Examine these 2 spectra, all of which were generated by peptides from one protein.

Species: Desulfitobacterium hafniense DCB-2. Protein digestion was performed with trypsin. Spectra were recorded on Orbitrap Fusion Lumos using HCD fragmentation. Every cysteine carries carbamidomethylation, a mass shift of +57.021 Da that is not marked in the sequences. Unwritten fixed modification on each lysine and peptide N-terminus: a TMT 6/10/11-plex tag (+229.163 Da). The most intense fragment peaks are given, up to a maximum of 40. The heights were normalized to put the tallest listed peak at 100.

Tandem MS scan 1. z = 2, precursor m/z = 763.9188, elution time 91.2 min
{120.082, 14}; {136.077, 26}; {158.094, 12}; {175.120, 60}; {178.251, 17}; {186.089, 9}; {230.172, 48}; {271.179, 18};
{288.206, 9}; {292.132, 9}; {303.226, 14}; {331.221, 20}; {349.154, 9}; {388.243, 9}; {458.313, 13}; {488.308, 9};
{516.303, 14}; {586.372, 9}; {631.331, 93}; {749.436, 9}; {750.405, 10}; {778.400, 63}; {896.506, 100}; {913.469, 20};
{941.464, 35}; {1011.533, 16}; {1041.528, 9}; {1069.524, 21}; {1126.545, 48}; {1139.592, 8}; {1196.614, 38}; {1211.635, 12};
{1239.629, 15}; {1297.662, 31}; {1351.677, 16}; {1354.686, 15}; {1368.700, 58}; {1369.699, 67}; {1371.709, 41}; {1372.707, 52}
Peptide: TGQDFYQGLLR
Chance of being right: 99%
Alternatives: none
Marked peaks:
- imm F, 120.08
- imm Y, 136.08
- y1-NH3, 158.09
- y1, 175.12
- internal GQ, 186.09
- cleaved tag, 230.17
- y2-NH3, 271.18
- y2, 288.21
- internal YQ, 292.13
- a1, 303.23
- b1, 331.22
- internal YQG, 349.15
- b2, 388.24
- y4, 458.31
- a3, 488.31
- b3, 516.30
- y5, 586.37
- b4, 631.33
- y6, 749.44
- a5, 750.41
- b5, 778.40
- y7, 896.51
- a6, 913.47
- b6, 941.46
- y8, 1011.53
- a7, 1041.53
- b7, 1069.52
- b8, 1126.55
- y9, 1139.59
- y10, 1196.61
- a9, 1211.64
- b9, 1239.63

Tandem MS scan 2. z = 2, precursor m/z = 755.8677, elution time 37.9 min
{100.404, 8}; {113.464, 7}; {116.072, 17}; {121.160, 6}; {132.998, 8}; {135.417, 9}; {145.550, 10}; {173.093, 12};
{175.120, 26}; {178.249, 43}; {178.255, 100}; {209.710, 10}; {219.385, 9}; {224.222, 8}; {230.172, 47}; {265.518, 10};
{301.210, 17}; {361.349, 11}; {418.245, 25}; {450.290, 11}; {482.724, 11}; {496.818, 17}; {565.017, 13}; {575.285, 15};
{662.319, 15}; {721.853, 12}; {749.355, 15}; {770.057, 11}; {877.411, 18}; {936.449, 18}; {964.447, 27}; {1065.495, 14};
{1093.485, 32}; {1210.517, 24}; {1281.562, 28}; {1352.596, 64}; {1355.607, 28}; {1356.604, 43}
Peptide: AGGCSSQSEATAR
Chance of being right: 99%
Alternatives: none
Marked peaks:
- y1, 175.12
- cleaved tag, 230.17
- b1, 301.21
- y4, 418.25
- b4, 575.29
- b5, 662.32
- b6, 749.36
- b7, 877.41
- y9, 936.45
- b8, 964.45
- a9, 1065.50
- b9, 1093.49
- y12, 1210.52

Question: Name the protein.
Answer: Ribonucleoside-diphosphate reductase (Dhaf_0267, B8G0R6).

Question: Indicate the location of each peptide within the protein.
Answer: TGQDFYQGLLR (488-498), AGGCSSQSEATAR (1020-1032).

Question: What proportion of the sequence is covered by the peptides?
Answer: The peptides cover 24 of the 1153 residues, i.e. 2%.